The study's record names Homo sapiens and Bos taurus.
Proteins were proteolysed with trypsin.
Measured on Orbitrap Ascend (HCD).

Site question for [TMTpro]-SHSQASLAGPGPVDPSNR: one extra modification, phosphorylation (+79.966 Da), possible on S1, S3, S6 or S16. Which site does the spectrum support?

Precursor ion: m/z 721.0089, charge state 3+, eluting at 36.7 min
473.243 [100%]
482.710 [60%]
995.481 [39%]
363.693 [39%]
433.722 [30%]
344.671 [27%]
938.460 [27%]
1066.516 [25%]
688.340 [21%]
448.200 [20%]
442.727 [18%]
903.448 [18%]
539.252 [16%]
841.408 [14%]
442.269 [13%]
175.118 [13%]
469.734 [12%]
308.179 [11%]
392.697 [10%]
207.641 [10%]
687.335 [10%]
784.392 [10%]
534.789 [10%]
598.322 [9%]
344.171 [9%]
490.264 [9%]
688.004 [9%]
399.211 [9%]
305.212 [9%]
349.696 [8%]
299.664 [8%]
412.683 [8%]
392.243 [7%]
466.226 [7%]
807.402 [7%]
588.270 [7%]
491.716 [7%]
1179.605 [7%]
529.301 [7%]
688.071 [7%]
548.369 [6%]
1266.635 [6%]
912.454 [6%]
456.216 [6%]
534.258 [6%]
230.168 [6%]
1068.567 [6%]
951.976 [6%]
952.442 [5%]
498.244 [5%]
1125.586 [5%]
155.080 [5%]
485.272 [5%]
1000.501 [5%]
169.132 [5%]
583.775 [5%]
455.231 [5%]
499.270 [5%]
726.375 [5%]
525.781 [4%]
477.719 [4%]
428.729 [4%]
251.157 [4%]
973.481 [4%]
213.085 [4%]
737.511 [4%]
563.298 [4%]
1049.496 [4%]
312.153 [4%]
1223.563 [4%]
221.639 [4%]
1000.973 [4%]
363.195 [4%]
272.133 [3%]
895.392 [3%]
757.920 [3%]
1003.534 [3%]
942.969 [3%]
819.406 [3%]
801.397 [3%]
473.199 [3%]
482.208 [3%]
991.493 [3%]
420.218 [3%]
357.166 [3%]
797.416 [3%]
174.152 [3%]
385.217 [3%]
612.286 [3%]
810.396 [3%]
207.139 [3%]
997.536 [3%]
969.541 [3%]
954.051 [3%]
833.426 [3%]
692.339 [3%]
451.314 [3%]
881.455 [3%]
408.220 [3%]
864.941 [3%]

The observation of b1 at 392.243 and b2 at 529.301 is consistent with S3 and inconsistent with S1. Modification at S3 explains b4^2 at 412.683, b5^2 at 448.200 and y13 at 1266.635; modification at S6 does not. Looking at y4 at 473.243, y9 at 938.460 and y10 at 995.481, the match is with S3, not with S16. Site assignment: S3 ([TMTpro]-SHS[Phospho]QASLAGPGPVDPSNR).

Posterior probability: 99%
Annotated peaks: {"y4": 473.243, "b6-18^2": 482.710, "y10": 995.481, "b4-98^2": 363.693, "y9": 938.460, "y11": 1066.516, "b5^2": 448.200, "b6-98^2": 442.727, "b7-18^2": 539.252, "y8": 841.408, "y1": 175.118, "y9^2": 469.734, "y7^2": 392.697, "y6": 687.335, "y7": 784.392, "b8-98^2": 534.789, "b3-98": 598.322, "y6^2": 344.171, "b5-98^2": 399.211, "tag ion": 305.212, "b3-98^2": 299.664, "b4^2": 412.683, "b1": 392.243, "int. PGPVD": 466.226, "y5": 588.270, "b6^2": 491.716, "y12": 1179.605, "b2": 529.301, "y13": 1266.635, "y4-17": 456.216, "b8-98": 1068.567, "y10^2": 498.244, "b9-98": 1125.586, "int. GP": 155.080, "b8^2": 583.775, "y4-18": 455.231, "b7-98^2": 499.270, "b4-98": 726.375, "int. DP": 213.085, "b9-98^2": 563.298, "y11-17": 1049.496, "int. PVD": 312.153, "b9": 1223.563, "y2-17": 272.133, "b5": 895.392, "b5-98": 797.416, "b9^2": 612.286, "b7-98": 997.536}